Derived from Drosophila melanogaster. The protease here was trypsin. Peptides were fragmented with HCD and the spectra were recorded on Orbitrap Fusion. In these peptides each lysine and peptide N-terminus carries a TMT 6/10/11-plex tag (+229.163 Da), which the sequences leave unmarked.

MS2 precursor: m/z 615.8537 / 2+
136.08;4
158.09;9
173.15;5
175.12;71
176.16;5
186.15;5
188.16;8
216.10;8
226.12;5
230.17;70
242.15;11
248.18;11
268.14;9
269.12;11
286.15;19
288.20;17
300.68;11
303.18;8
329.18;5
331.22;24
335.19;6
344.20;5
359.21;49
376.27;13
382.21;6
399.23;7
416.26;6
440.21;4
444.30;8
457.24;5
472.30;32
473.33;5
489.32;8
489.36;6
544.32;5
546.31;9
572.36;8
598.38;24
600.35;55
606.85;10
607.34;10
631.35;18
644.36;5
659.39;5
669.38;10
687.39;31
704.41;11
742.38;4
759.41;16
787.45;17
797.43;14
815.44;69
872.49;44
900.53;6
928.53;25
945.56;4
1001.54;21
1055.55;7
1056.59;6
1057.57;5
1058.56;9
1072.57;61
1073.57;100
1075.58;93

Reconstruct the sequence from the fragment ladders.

The precursor ion at m/z 615.8537 carries charge 2+, so its neutral mass is 1229.693 Da.

y ions, from the C-terminus, starting at water plus a proton (19.018):
y1 175.12: +156.10 = R
y2 303.18: +128.06 = Q
y3 416.26: +113.08 = L/I
y4 544.32: +128.06 = Q
y5 631.35: +87.03 = S
y6 759.41: +128.06 = Q
y7 872.49: +113.08 = L/I
Delta (MH+ - last y): 358.21 = E with the terminal +229.16

b series, N-terminal residue first, counted from a proton (1.007):
b1 359.21: +358.20 = E with the terminal +229.16
b2 472.30: +113.09 = L/I
b3 600.35: +128.05 = Q
b4 687.39: +87.04 = S
b5 815.44: +128.05 = Q
b6 928.53: +113.09 = L/I
b7 1056.59: +128.06 = Q
Subtracting water and the last b ion from MH+: 156.10 = R

The assignment is ELQSQLQR, and calculation gives its mass as 1229.693 Da. The steps do not tell L from I, so the letters chosen there are not shown by the ladders.

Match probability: 0.99
Annotated peaks:
y1-NH3	158.09
y1	175.12
QS internal	216.10
tag ion	230.17
LQ internal	242.15
y2-NH3	286.15
y2	303.18
LQS internal	329.18
a1	331.22
b1	359.21
y3-NH3	399.23
y3	416.26
a2	444.30
LQSQ internal	457.24
b2	472.30
y4	544.32
a3	572.36
b3	600.35
p-H2O^2	606.85
p-NH3^2	607.34
y5	631.35
a4	659.39
b4-H2O	669.38
b4	687.39
y6-NH3	742.38
y6	759.41
a5	787.45
b5-H2O	797.43
b5	815.44
y7	872.49
a6	900.53
b6	928.53
b7	1056.59